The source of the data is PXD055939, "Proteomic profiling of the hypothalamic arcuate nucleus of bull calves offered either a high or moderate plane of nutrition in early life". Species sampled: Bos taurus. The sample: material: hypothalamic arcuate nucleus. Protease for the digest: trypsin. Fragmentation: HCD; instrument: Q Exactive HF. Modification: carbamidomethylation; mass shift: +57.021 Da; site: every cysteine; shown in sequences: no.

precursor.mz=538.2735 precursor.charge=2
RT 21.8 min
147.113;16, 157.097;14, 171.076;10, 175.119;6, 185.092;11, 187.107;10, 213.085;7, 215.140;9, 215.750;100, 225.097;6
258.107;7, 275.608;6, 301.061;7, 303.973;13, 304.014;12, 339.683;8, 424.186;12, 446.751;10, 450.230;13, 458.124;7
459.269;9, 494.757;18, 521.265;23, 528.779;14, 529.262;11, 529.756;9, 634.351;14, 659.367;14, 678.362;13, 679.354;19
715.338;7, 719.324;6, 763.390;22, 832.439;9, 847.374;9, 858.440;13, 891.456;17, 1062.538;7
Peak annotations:
157.097 → a_2
175.119 → y_1
185.092 → b_2
424.186 → b_4-H2O
450.230 → y_4
494.757 → y_9++
521.265 → y_5
529.262 → p-H2O++
529.756 → p-NH3++
634.351 → y_6
763.390 → y_7
891.456 → y_8
Candidate peptides:
1. SPQELASTSR: 0.99
Modifications: none; Formula: C43H74N14O18; Theoretical neutral mass: 1074.5306 Da; Precursor error: +1.8 ppm; Bond coverage: 7 of 9; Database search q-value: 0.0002; Precursor neutral mass: 1074.532 Da